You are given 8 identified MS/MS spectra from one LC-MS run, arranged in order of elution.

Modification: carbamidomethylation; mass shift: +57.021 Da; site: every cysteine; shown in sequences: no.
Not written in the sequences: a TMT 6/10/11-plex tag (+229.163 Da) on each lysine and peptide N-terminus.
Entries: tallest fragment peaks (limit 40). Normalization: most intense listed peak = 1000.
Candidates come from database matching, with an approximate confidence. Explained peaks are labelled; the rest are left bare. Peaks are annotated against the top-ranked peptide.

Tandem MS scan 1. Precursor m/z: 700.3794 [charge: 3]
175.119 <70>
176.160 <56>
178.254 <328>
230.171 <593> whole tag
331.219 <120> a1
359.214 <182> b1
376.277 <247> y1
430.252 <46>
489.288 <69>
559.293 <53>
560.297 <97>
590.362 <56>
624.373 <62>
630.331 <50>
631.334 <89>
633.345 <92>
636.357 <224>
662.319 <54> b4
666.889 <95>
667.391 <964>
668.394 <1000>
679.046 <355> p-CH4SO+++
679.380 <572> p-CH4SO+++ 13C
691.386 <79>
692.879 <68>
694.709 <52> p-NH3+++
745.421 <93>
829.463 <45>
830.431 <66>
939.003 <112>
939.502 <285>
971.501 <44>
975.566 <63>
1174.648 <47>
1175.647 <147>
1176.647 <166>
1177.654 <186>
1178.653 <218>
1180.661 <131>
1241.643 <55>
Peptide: ESESM[+15.9949]LEEAKDK
Conf.: probable, 90%
Modified residues: oxidation on M5; Mass error: +4.3 ppm; From protein: Ribonuclease J (rnj, B8FQY7)

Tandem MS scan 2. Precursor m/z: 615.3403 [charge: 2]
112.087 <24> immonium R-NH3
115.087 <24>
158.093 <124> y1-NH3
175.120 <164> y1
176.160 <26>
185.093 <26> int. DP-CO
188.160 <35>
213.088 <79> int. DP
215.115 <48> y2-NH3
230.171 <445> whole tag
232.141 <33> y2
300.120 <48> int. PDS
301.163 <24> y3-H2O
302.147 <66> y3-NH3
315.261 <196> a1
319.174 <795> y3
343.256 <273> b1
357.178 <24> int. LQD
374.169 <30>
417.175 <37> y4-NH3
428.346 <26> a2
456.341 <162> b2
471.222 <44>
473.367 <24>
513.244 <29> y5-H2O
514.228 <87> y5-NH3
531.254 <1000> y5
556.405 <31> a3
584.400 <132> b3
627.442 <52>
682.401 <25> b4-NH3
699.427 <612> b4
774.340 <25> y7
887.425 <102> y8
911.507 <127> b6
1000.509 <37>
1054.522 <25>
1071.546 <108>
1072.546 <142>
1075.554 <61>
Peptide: ILQDPDSGR
Conf.: confident, 99%
Modified residues: only the fixed ones; Mass error: +3.7 ppm; From protein: tRNA-specific 2-thiouridylase MnmA (mnmA, B8FQQ9)

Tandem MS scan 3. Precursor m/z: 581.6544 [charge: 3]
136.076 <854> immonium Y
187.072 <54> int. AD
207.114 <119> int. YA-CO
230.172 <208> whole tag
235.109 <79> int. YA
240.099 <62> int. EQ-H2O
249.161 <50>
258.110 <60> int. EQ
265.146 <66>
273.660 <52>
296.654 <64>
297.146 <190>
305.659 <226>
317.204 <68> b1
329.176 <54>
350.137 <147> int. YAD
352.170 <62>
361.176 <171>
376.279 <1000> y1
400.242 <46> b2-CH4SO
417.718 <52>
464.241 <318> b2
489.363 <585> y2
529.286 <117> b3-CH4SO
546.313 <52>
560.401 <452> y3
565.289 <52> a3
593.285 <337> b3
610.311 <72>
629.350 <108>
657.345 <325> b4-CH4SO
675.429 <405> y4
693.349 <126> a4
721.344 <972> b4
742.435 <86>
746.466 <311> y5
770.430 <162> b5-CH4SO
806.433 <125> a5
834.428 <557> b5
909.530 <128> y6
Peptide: SM[+15.9949]EQIYADAIK
Conf.: confident, 99%
Modified residues: oxidation on M2; Mass error: +5.0 ppm; From protein: CO-methylating acetyl-CoA synthase (Dhaf_2797, B8FXA2)

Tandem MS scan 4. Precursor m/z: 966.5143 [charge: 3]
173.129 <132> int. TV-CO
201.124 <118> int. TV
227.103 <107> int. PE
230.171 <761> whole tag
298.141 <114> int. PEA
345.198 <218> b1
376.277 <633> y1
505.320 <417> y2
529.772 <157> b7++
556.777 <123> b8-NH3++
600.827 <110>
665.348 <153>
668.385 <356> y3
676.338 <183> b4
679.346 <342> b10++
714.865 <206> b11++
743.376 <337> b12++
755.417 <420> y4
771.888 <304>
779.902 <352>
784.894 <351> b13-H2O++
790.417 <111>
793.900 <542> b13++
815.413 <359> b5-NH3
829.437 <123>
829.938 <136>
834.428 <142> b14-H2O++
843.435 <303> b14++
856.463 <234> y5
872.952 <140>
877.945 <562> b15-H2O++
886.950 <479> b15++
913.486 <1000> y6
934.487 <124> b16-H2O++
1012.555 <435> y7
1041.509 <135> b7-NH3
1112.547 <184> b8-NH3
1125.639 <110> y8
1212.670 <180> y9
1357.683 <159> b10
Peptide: DTTERPEAVEAGTVSLVGTSYEK
Conf.: confident, 99%
Modified residues: only the fixed ones; Mass error: +4.8 ppm; From protein: UDP-N-acetylglucosamine 2-epimerase (non-hydrolyzing) (Dhaf_4822, B8FZ65)

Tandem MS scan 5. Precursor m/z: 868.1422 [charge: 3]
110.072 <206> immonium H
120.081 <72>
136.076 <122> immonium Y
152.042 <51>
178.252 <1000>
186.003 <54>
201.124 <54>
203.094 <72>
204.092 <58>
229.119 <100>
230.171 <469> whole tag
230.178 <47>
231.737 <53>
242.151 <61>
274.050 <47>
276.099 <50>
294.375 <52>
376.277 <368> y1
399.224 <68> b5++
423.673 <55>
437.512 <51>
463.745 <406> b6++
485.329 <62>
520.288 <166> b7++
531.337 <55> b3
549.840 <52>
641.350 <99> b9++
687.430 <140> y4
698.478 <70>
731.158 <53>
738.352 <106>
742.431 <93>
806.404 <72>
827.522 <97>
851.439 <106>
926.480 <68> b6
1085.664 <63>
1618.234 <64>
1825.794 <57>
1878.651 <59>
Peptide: SLTHEEILEYIATGEPVDK
Conf.: probable, 90%
Modified residues: only the fixed ones; Mass error: +4.0 ppm; From protein: dTTP/UTP pyrophosphatase (DSY3181, Q24SM2)

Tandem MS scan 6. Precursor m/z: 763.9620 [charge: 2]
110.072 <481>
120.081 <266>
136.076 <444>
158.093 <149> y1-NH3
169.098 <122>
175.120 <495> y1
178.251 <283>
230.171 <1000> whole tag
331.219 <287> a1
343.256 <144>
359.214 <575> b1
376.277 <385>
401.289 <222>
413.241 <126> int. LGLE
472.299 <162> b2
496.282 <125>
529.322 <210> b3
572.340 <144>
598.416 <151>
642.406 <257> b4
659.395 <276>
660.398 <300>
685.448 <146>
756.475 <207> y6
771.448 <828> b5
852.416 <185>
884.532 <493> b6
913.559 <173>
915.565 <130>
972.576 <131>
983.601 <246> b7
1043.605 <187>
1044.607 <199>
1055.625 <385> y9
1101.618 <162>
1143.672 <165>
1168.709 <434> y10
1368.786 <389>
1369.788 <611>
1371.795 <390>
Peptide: ELGLEIVQQLR
Conf.: confident, 99%
Modified residues: only the fixed ones; Mass error: +4.2 ppm; From protein: Anaerobic ribonucleoside-triphosphate reductase (Dhaf_0351, B8G1P5)

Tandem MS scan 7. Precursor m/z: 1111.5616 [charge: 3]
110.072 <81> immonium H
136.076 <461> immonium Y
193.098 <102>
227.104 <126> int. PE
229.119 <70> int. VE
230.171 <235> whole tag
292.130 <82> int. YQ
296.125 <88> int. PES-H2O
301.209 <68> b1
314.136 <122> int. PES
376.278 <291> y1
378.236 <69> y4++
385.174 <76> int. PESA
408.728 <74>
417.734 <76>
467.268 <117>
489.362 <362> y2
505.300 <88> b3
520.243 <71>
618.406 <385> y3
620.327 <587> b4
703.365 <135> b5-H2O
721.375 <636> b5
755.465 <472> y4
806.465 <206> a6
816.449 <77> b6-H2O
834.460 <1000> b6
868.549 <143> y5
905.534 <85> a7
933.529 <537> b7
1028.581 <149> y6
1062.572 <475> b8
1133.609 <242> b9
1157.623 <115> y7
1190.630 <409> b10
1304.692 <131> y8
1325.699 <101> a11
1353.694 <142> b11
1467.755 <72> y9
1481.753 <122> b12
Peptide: AGFDTLVEAGYQPESAYFECLHELK
Conf.: confident, 99%
Modified residues: only the fixed ones; Mass error: +4.6 ppm; From protein: Ketol-acid reductoisomerase (NADP(+)) (ilvC, B8FU98)

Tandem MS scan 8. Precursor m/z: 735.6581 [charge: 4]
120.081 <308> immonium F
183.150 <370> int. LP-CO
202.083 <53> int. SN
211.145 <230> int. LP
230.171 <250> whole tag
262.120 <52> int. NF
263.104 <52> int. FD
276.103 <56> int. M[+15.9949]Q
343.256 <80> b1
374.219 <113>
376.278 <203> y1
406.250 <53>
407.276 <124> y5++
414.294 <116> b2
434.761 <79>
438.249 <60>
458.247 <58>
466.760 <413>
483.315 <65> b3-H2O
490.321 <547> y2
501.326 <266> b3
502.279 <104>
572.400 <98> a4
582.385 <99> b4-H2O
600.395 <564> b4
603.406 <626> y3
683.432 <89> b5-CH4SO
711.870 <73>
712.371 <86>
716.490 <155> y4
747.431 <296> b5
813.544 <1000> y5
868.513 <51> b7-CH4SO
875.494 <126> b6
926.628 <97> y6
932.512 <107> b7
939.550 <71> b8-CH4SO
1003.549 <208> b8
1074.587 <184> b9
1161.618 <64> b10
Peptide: IASVM[+15.9949]QGAASNFDTDLFLPIINK
Conf.: confident, 99%
Modified residues: oxidation on M5; Mass error: +5.2 ppm; From protein: Alanine--tRNA ligase (alaS, Q24UT2)

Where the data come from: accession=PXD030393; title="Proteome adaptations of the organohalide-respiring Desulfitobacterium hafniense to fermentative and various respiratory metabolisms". The sample was obtained from Desulfitobacterium hafniense DCB-2. Recorded for this sample: strain: DCB-2; material: cells; extract: OFF-Gel peptide fraction; fraction: 01. The protease here was trypsin. Instrument: Orbitrap Fusion Lumos; fragmentation: HCD.